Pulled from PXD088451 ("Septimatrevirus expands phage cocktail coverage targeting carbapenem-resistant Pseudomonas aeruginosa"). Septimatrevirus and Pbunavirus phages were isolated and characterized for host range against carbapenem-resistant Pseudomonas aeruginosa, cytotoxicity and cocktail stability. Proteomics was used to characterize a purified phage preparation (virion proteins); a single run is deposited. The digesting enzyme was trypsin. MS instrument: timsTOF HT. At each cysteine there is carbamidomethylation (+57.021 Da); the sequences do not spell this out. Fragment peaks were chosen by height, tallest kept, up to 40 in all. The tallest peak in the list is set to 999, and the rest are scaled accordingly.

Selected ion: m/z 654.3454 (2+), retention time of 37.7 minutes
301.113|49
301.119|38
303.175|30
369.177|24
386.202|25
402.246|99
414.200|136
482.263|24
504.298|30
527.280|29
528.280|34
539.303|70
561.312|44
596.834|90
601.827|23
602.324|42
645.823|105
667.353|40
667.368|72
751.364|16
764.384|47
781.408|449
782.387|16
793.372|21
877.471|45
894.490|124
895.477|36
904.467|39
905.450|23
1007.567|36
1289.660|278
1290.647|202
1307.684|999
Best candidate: DANLINQHVQR [firm]
Theoretical neutral mass: 1306.6742 Da
Precursor mass error: +1.6 ppm
Intensity explained: 75%
Bond coverage: 9 of 10
Fragment matches:
m/z 301.113: b(3)
m/z 303.175: y(2)
m/z 386.202: a(4)
m/z 402.246: y(3)
m/z 414.200: b(4)
m/z 504.298: y(8)(2+)
m/z 527.280: b(5)
m/z 539.303: y(4)
m/z 561.312: y(9)(2+)
m/z 596.834: y(10)(2+)
m/z 645.823: precursor-NH3(2+)
m/z 667.368: y(5)
m/z 751.364: b(7)-H2O
m/z 764.384: y(6)-NH3
m/z 781.408: y(6)
m/z 877.471: y(7)-NH3
m/z 894.490: y(7)
m/z 1007.567: y(8)
m/z 1307.684: precursor